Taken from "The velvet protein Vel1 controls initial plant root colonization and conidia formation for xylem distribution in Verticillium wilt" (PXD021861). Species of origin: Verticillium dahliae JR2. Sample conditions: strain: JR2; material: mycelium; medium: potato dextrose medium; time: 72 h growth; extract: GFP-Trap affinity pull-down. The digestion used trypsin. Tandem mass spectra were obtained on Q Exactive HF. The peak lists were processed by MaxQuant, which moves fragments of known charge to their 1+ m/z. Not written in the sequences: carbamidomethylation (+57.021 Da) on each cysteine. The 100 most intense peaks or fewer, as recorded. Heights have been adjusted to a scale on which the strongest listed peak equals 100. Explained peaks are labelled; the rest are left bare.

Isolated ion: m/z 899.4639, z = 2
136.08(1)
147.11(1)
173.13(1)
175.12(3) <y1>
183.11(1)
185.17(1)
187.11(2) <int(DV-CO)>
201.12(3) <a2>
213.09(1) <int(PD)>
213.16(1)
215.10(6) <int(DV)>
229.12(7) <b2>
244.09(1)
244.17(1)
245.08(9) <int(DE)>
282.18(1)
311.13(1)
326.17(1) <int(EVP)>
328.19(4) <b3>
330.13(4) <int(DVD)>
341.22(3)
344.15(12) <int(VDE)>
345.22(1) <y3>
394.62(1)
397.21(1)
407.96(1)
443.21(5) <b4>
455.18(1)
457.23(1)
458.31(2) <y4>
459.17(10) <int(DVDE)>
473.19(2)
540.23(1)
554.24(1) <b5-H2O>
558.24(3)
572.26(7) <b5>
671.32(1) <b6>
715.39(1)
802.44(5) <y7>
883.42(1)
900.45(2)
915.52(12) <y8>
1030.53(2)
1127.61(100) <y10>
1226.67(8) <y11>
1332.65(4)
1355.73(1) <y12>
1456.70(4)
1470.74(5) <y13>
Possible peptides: {"IDVDEVPDLSQELGIR": 0.99}
PTMs: none
Chemical formula: C77H128N20O29
Error: -1.3 ppm
Explained intensity: 84%
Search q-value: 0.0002
Protein: Thioredoxin domain-containing protein (BJF96_g6890, A0A2J8CVA9)
Position in protein: 69-84